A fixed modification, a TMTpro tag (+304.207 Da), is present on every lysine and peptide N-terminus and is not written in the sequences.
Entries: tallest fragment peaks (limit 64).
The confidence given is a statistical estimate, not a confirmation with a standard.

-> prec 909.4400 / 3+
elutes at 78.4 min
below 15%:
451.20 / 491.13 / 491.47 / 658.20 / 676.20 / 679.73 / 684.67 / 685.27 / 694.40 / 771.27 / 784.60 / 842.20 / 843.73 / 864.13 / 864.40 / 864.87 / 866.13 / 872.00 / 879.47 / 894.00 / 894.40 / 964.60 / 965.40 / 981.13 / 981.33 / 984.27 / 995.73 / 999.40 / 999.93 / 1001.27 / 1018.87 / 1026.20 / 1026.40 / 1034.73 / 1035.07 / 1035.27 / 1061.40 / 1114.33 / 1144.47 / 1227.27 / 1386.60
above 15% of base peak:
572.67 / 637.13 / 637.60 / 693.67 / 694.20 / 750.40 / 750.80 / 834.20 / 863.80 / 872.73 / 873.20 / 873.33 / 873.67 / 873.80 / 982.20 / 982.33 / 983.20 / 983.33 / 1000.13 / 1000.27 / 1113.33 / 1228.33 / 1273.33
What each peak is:
- 637.13: b8++
- 658.20: y5+
- 676.20: b3+
- 693.67: b9++
- 750.40: b10++
- 771.27: y6+
- 834.20: b5+
- 863.80: b12-H2O++
- 872.73: b12++
- 965.40: y8-NH3+
- 981.33: b6+
- 982.20: y8+
- 1026.20: y17++ or b15-H2O++
- 1035.07: b15++
- 1113.33: y9+
- 1114.33: y9+ M+1
- 1144.47: b7+
- 1227.27: y10+
- 1273.33: b8+
- 1386.60: b9+
Peptide: DQQSAFYEILNMPNLN[Ammonia-loss]EEQR, 0.55; or DQQSAFYEILNMPNLNEEQ[Ammonia-loss]R, 0.10
Observed mass: 2725.298 Da

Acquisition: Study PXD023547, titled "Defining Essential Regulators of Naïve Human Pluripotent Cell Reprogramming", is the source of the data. The biological source of the sample is Homo sapiens. Sample conditions: material: pluripotent stem cell chromatin; extract: anti-PCGF3+5 chromatin immunoprecipitation (RIME). The digest was prepared with trypsin. How were the spectra acquired? On Orbitrap Fusion Lumos, using CID. Fragment masses are of low resolution, good to about 0.5 m/z.